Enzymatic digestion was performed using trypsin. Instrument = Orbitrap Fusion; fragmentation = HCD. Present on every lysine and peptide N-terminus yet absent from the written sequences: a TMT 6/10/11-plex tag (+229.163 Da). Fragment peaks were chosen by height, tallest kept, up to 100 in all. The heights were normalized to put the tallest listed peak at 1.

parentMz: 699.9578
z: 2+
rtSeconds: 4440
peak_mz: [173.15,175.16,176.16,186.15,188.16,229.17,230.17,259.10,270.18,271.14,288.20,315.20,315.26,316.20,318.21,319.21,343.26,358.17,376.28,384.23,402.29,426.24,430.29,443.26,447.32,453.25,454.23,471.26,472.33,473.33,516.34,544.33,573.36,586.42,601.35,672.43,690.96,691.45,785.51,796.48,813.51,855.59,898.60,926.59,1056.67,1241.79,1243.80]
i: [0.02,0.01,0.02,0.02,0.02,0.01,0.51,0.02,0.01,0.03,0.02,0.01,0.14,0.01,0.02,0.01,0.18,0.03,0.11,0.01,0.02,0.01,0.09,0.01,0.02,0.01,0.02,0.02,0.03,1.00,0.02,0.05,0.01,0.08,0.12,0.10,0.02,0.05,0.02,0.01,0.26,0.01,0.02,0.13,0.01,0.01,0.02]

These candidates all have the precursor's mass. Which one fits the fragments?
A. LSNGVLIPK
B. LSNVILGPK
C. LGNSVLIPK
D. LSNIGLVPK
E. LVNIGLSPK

A, sequence LSNGVLIPK.

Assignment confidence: almost certain, 99%
Fragment ions: 376.28 (y1+); 473.33 (y2+); 586.42 (y3+); 855.59 (y6+); 1056.67 (y8+); 343.26 (b1+); 430.29 (b2+); 544.33 (b3+); 601.35 (b4+); 813.51 (b6+); 926.59 (b7+); 796.48 (b6-NH3+); 315.26 (a1+); 402.29 (a2+); 516.34 (a3+); 573.36 (a4+); 785.51 (a6+); 898.60 (a7+); 690.96 (precursor-H2O++); 691.45 (precursor-NH3++); 259.10 (int(SNG)); 270.18 (int(GVL)); 271.14 (int(NGV)); 358.17 (int(SNGV)); 384.23 (int(NGVL)); 230.17 (intact tag)